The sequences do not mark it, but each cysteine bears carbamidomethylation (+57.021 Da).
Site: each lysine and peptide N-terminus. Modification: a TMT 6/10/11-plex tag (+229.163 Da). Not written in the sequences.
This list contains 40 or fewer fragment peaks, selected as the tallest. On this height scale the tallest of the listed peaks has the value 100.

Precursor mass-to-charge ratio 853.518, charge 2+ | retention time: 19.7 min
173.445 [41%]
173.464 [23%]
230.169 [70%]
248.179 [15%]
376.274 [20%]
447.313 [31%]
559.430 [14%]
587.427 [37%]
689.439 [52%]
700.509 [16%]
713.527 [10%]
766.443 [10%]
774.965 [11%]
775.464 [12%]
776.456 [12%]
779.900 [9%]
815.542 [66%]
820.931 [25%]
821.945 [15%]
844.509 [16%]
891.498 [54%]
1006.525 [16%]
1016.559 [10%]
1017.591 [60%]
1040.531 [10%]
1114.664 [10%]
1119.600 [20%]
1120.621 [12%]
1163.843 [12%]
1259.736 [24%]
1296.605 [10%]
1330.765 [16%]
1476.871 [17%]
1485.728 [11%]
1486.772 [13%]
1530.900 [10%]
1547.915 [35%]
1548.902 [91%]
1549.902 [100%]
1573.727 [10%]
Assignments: 376.274 -> y1; 447.313 -> y2; 689.439 -> y4; 891.498 -> y6; 1006.525 -> y7; 1119.600 -> y8; 587.427 -> b1; 700.509 -> b2; 815.542 -> b3; 1017.591 -> b5; 1259.736 -> b7; 1330.765 -> b8; 559.430 -> a1; 844.509 -> prec-H2O++; 230.169 -> tag ion
What it could be:
* KLDSDIEAK (toss-up)
* KIDSDIEAK (toss-up)
Measured neutral mass: 1705.021 Da

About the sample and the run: The biological material was derived from Arabidopsis thaliana. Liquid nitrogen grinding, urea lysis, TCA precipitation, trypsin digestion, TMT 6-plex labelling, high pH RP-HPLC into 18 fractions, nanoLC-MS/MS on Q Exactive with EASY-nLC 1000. Sample conditions: material: seedling. Digestion protease: trypsin. These are HCD spectra acquired on Q Exactive.